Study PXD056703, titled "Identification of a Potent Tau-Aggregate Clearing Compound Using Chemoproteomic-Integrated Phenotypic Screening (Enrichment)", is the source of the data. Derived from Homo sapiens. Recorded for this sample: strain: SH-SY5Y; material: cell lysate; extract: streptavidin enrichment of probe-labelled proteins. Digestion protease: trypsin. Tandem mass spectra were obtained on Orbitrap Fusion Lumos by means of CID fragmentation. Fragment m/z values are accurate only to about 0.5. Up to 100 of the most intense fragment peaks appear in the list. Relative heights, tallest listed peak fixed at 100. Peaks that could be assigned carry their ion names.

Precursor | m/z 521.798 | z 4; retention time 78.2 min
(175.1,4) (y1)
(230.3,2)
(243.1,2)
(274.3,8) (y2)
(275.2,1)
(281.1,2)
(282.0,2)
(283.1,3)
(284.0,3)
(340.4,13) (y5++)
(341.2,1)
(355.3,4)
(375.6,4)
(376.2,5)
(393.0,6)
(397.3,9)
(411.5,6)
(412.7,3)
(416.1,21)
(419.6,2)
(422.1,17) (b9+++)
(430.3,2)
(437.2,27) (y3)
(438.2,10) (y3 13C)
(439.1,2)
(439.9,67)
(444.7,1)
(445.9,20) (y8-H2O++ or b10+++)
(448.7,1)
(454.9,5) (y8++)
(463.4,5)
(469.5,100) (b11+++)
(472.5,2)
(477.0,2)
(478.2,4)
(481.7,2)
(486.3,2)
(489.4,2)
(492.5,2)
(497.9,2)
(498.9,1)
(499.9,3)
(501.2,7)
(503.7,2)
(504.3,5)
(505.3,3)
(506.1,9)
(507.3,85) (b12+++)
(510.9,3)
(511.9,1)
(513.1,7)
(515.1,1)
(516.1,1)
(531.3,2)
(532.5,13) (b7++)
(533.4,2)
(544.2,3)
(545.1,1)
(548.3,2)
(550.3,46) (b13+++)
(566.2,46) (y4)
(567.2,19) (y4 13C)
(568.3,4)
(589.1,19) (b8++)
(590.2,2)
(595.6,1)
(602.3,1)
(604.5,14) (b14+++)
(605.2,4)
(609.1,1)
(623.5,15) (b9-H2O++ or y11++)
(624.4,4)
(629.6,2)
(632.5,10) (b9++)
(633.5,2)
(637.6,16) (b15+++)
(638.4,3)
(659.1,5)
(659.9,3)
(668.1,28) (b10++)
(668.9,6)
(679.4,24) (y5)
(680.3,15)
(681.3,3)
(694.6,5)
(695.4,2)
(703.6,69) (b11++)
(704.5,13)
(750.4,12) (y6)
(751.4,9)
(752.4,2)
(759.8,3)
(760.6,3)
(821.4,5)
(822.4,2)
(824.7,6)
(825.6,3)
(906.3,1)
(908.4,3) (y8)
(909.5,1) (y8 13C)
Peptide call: K[TMT6plex]IHTEPQLSAALEYVR (confidence 90%) / [TMT6plex]-KIHTEPQLSAALEYVR (confidence 5%)
The fragments leave the site open.
Modifications: a TMT 6/10/11-plex tag on K1
Theoretical neutral mass: 2083.1629 Da
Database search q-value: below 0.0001
Source protein: Glutamine--tRNA ligase (QARS1, P47897)
Taxon: Homo sapiens
Order not shown by the fragments: K1-Q7